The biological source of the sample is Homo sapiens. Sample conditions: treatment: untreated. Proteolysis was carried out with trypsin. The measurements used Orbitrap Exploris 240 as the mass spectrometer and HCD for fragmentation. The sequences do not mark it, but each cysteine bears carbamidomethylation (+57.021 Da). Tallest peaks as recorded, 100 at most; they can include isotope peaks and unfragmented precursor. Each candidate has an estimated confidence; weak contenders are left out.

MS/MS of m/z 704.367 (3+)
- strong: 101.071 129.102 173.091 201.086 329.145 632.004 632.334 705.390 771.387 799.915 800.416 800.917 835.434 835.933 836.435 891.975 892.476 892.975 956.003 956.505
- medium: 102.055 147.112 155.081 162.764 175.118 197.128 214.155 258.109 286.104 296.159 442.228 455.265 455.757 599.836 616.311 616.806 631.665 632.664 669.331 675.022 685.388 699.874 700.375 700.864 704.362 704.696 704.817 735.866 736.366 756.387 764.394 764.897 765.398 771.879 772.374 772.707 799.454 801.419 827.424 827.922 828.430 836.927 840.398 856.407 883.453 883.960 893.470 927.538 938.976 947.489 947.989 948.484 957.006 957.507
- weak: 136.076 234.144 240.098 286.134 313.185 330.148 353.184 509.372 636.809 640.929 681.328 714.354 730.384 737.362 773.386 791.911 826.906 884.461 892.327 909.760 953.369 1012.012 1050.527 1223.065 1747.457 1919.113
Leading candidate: AEQLAAEAERDQPLRAQSK
Probability: 0.99
Elemental formula: C87H147N29O32 | Bonds covered: 10 of 18 | Species: Homo sapiens | Measured neutral mass: 2110.079 Da | Stretches of unproven order: A1-E2, A8-E9, R10-D11, Q12-Q17
Annotated peaks: 835.434 y15(2+) | 835.933 y15(2+) 13C | 891.975 y16(2+) | 892.476 y16(2+) 13C | 799.915 y14(2+) | 800.416 y14(2+) 13C | 836.435 y15(2+) 13C2 | 329.145 b3 | 201.086 b2 | 101.071 Imm-Q | 173.091 a2 | 956.505 y17(2+) 13C | 956.003 y17(2+) | 892.975 y16(2+) 13C2 | 800.917 y14(2+) 13C2 | 129.102 y1-18 | 699.874 y12(2+) | 957.006 y17(2+) 13C2 | 947.989 y17-17(2+) 13C | 947.489 y17-17(2+) | 700.375 y12(2+) 13C | 764.897 y13(2+) 13C | 764.394 y13(2+) | 704.696 p(3+) 13C | 801.419 y14(2+) 13C3 | 704.362 p(3+) | 883.453 y16-17(2+) | 893.470 y16(2+) 13C3 | 102.055 Imm-E | 957.507 y17(2+) 13C3 | 765.398 y13(2+) 13C2 | 599.836 y10(2+) | 927.538 y8 | 258.109 int(EQ) | 147.112 y1 | 442.228 b4 | 948.484 y17-17(2+) 13C2 | 883.960 y16-17(2+) 13C | 455.265 y8-18(2+) | 455.757 y8-17(2+) | 330.148 b3 13C | 884.461 y16-17(2+) 13C2 | 313.185 int(QLA) | 1012.012 y18-17(2+) | 234.144 y2 | 240.098 int(EQ-18)